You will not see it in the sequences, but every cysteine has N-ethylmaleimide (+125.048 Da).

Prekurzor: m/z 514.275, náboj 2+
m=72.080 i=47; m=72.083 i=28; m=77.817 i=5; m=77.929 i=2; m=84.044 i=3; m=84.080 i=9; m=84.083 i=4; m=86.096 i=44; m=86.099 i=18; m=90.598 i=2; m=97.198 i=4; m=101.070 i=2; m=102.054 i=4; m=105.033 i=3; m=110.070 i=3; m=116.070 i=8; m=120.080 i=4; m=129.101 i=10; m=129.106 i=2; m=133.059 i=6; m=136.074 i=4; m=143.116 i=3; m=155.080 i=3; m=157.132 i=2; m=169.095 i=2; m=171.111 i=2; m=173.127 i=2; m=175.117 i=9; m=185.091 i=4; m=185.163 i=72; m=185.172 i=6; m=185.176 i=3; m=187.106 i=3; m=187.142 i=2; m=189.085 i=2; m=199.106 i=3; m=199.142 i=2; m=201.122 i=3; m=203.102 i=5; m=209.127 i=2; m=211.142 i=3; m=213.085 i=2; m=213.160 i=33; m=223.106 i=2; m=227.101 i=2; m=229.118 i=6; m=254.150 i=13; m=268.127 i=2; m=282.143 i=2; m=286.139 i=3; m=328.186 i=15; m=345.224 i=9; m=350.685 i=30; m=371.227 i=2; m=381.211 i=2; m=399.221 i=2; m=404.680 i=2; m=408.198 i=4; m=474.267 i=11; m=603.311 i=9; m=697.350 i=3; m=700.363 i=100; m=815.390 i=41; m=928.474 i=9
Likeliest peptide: VLDPEEGIR 0.99
Modifications: none
Formula: C44H74N12O16
Bond coverage: 7 of 8
Protein match: Probable citrate synthase, mitochondrial (cts-1, P34575)
Protein positions: 86-94
Termini: one end was not made by the enzyme
Order not shown by the fragments: G7-I8
Peak annotations:
  72.080 imm V
  84.044 imm E-H2O
  86.096 imm L/I
  102.054 imm E
  143.116 internal-GI-CO
  171.111 internal-GI
  175.117 y1
  185.091 internal-DP-CO
  185.163 a2
  199.106 internal-PE-CO
  201.122 internal-LD-CO
  213.085 internal-DP
  213.160 b2
  227.101 internal-PE
  229.118 internal-LD
  328.186 b3
  345.224 y3
  350.685 y6^2
  408.198 y7^2
  474.267 y4
  603.311 y5
  700.363 y6
  815.390 y7
  928.474 y8

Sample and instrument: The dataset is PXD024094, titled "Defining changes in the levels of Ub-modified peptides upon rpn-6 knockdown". Material from Caenorhabditis elegans was analysed. Study of how proteasome loss changes ubiquitinated peptides in young adult Caenorhabditis elegans. Day-5 adult worms were fed control vector RNAi or rpn-6 RNAi, and diGly-modified peptides were enriched and quantified label-free. Experimental condition: material: whole worms; genotype: wild type; time: day 5 of adulthood; extract: diGly (K-ε-GG) peptide enrichment; treatment: vector RNAi (control). The peptides come from proteins digested with trypsin. Measured on Q Exactive HF (HCD).